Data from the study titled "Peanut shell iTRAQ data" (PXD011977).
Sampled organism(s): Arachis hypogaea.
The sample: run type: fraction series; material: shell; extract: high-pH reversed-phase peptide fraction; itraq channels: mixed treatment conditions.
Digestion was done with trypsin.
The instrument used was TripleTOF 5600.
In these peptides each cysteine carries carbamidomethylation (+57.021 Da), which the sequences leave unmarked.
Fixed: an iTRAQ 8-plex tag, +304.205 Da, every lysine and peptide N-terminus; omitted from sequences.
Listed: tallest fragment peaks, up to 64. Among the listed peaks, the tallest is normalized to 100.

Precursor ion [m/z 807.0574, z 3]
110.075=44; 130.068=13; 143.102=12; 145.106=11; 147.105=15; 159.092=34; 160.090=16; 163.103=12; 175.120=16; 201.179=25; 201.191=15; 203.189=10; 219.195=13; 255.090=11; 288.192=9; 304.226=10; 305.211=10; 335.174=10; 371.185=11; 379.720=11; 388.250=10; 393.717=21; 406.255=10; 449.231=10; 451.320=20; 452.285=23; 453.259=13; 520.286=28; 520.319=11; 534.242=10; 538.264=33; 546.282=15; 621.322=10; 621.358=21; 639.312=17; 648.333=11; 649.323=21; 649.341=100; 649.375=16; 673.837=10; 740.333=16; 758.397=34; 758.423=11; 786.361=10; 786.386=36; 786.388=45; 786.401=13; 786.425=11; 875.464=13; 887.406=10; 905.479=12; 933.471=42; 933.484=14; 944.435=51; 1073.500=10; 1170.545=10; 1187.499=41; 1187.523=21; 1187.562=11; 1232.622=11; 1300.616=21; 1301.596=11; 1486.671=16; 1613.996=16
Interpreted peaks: 175.12 [y1+] | 538.26 [y4+] | 639.31 [y5+] | 887.41 [y7+] | 944.44 [y8+] | 1073.50 [y9+] | 1187.52 [y10+] | 1300.62 [y11+] | 1486.67 [y12+] | 406.26 [b1+] | 649.34 [b3+] | 786.40 [b4+] | 933.47 [b5+] | 1232.62 [b7+] | 673.84 [b8++] | 621.36 [a3+] | 905.48 [a5+] | 159.09 [immonium W] | 305.21 [intact tag]
Proposed sequence: TNEHFWLNEGFTTYAER
Confidence: 99%
Close rivals: none in contention
Modified residues: only the fixed ones | Precursor mass error: -1.8 ppm | Share of listed intensity explained: 38% | Bonds covered: 12 of 16 | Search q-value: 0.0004 | Precursor neutral mass: 2418.150 Da | Order taken from the database: N2-E3, F11-T12, Y14-E16